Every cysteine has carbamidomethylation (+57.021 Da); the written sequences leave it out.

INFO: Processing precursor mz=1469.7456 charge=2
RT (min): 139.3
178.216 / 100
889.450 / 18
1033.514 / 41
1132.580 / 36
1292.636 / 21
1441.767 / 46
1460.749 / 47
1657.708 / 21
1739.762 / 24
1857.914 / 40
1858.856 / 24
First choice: ELLTEFGYKGEETPVIVGSALCALEGR
Posterior probability: 60%
Fragment annotation: 889.450 y8; 1033.514 y10 +GS; 1132.580 y11 +V; 1441.767 y14 +PVI; 1857.914 y18; 1460.749 parent-H2O++

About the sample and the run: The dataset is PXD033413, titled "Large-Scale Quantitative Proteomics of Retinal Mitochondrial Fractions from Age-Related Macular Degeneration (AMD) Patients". Taxonomy: Homo sapiens. Conditions of this sample: material: retinal pigment epithelium, organelle-enriched fraction; clinical group: no AMD (Minnesota Grading System stage 1). Peptides were generated by digestion with trypsin. MS/MS acquired on Orbitrap Fusion Lumos.